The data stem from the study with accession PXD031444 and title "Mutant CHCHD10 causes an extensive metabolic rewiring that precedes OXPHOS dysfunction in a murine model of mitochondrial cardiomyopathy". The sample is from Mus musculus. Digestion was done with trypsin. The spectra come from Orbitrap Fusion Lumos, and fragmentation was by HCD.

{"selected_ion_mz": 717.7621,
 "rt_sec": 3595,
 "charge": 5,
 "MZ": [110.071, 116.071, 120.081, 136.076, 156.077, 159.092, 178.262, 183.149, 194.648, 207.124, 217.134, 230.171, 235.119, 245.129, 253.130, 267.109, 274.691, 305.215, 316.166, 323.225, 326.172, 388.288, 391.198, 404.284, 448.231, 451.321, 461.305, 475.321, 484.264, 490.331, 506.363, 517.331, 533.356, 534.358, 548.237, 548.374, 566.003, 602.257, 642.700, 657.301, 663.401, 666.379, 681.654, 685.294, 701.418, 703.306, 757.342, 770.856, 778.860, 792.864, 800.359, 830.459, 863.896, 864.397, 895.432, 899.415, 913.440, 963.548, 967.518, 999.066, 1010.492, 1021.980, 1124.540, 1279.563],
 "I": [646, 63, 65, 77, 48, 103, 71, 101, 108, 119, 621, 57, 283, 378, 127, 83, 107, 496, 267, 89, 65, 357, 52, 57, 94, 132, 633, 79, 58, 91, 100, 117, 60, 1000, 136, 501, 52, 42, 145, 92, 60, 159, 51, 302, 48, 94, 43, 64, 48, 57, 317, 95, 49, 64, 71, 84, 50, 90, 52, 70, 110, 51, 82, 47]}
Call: TK[TMTpro]PFAWGDGNHTLFHNPHVNPLPTGYEHP
Reliability: 90%
Modifications: a TMTpro tag on K2
Monoisotopic mass: 3583.7710 Da
Mass error: +0.9 ppm
Explained intensity: 47%
Bonds covered: 9 of 28
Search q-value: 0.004
Protein match: Cytochrome c oxidase subunit 6A2, mitochondrial (Cox6a2, P43023)
Peak labels: 534.358 = b2, 110.071 = immonium H, 305.215 = tag ion, 800.359 = y7, 685.294 = y6-H2O, 235.119 = y2-H2O, 316.166 = internal PFA, 548.237 = internal PTGYE, 253.130 = y2, 517.331 = b2-NH3, 1010.492 = y9, 159.092 = immonium W, 506.363 = a2, 448.231 = internal NPHV, 703.306 = y6, 1124.540 = y10, 136.076 = immonium Y, 895.432 = y8-H2O, 120.081 = immonium F, 116.071 = y1, 913.440 = y8, 602.257 = y5